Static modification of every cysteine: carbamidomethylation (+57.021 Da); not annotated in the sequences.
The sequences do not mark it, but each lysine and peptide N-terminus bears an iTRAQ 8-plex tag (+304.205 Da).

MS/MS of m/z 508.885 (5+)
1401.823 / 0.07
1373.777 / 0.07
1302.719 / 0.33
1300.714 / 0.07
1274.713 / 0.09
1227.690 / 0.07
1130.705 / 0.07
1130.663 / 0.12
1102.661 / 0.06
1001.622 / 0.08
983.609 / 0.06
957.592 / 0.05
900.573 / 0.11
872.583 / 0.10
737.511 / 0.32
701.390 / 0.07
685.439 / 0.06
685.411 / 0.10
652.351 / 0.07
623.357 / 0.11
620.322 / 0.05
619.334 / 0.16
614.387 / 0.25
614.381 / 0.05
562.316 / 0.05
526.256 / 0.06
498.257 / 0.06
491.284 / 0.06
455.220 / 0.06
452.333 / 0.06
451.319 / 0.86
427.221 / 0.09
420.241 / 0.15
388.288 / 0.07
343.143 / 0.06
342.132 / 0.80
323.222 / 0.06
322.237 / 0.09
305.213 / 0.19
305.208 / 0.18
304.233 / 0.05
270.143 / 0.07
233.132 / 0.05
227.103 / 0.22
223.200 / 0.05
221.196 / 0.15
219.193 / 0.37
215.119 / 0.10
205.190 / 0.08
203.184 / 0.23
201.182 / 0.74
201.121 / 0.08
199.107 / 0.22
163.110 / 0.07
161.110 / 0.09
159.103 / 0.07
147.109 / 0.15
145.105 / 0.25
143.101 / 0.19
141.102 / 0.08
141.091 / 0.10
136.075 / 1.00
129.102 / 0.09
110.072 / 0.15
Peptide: KYTEN[Deamidated]GVPEDLAYK, 98%
Modified residues: deamidation on N5; Elemental formula: C94[13C]21H182N25[15N]3O35; Calculated monoisotopic mass: 2539.3938 Da; Bond coverage: 10 of 13; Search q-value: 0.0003; Source protein: Ketol-acid reductoisomerase, chloroplastic (Ahy_A08g039902, A0A445BXM8)
Peak labels: 136.075 Y immonium | 305.213 whole tag | 451.319 y1+ | 614.381 y2+ | 623.357 b5++ | 685.411 y3+ | 701.390 b7++ | 737.511 b1+ | 872.583 a2+ | 900.573 b2+ | 983.609 b3-H2O+ | 1001.622 b3+ | 1130.663 b4+ | 1227.690 b5-H2O+ | 1274.713 a6+ | 1302.719 b6+

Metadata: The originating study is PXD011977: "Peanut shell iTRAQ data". This one is from Arachis hypogaea. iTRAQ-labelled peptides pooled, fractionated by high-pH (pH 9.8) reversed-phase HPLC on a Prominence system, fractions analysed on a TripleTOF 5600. The sample: run type: fraction series; material: shell; extract: high-pH reversed-phase peptide fraction; itraq channels: mixed treatment conditions. Proteins were cut into peptides with trypsin. Source instrument: TripleTOF 5600.